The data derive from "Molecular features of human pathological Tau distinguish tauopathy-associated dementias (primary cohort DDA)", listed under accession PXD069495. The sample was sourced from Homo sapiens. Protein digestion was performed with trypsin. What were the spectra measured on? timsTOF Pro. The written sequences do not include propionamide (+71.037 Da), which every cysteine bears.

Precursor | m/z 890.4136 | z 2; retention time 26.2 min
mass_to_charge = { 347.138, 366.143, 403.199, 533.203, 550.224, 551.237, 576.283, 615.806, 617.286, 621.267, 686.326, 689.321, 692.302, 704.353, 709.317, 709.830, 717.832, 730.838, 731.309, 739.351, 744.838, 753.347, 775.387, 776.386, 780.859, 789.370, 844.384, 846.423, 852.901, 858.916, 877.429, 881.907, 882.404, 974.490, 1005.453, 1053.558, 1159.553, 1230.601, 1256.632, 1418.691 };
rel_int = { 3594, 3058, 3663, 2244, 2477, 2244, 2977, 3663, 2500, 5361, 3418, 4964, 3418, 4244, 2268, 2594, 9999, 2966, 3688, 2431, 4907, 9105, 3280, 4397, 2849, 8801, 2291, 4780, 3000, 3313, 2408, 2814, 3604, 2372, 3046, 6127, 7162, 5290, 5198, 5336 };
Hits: {"NPHVQQAAQNAAM(ox)GAAQG": "99%"}
Formula: C71H114N26O26S
Calculated mass: 1778.8118 Da
Intensity explained: 64%
Bond coverage: 12 of 17
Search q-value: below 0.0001
Protein's organism: Homo sapiens
Precursor neutral mass: 1778.813 Da
Fragment matches:
717.832: b14++
753.347: b15++
1159.553: b11
621.267: y7
1230.601: b12
689.321: b13++
744.838: b15-NH3++
846.423: b8
704.353: b6
403.199: y5
615.806: b12++
882.404: prec-NH3++ 13C
347.138: int(AAM(ox)G)
686.326: b6-H2O
692.302: y8
775.387: b7
1005.453: y11
852.901: b17++
576.283: b5
881.907: prec-NH3++
550.224: y6
974.490: b9
844.384: b17-NH3++
709.317: b14-NH3++
533.203: y6-NH3